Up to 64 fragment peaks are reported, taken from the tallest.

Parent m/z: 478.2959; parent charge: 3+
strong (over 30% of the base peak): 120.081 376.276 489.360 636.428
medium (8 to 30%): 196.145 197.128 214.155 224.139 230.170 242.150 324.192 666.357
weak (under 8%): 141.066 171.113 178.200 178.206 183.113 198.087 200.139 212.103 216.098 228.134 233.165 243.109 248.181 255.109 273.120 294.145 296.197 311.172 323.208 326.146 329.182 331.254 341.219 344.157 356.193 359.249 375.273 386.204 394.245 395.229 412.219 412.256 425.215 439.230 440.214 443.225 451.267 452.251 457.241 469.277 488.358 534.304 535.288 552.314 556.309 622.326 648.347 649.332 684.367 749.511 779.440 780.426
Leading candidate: QIVAGTNLFIK[TMT6plex] - 99%
Modified residues: a TMT 6/10/11-plex tag on K11 | Molecular formula: C64[13C]4H114N15[15N]O17 | Monoisotopic mass: 1431.8652 Da | Error: +0.4 ppm | Bond coverage: 8 of 10 | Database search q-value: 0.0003 | Measured neutral mass: 1431.866 Da
Peaks accounted for:
- y1, 376.276
- y2, 489.360
- y3, 636.428
- y4, 749.511
- b2, 242.150
- b3, 341.219
- b4, 412.256
- b5, 469.277
- b7, 684.367
- y1-NH3, 359.249
- b2-H2O, 224.139
- b3-H2O, 323.208
- b3-NH3, 324.192
- b4-H2O, 394.245
- b4-NH3, 395.229
- b5-H2O, 451.267
- b5-NH3, 452.251
- b6-H2O, 552.314
- b7-H2O, 666.357
- b8-H2O, 779.440
- b8-NH3, 780.426
- a2, 214.155
- int(VA), 171.113
- int(TN-H2O), 198.087
- int(NL-CO), 200.139
- int(TN), 216.098
- int(NL), 228.134
- int(GTN-H2O), 255.109
- int(GTN), 273.120
- int(TNL-H2O), 311.172
- int(TNL), 329.182
- int(AGTN), 344.157
- int(GTNL), 386.204
- imm. F, 120.081
- tag ion, 230.170

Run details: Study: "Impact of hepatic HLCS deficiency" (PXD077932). The sample derives from Mus musculus. Recorded for this sample: run type: fraction series; material: liver; genotype: Hlcs floxed; time: 24 h fasted; tmt mix: eGFP-injected control and iCre-injected Hlcs liver knockout; fraction: 7. The digest was prepared with trypsin. Note that the data were acquired on Orbitrap Fusion Lumos with HCD fragmentation.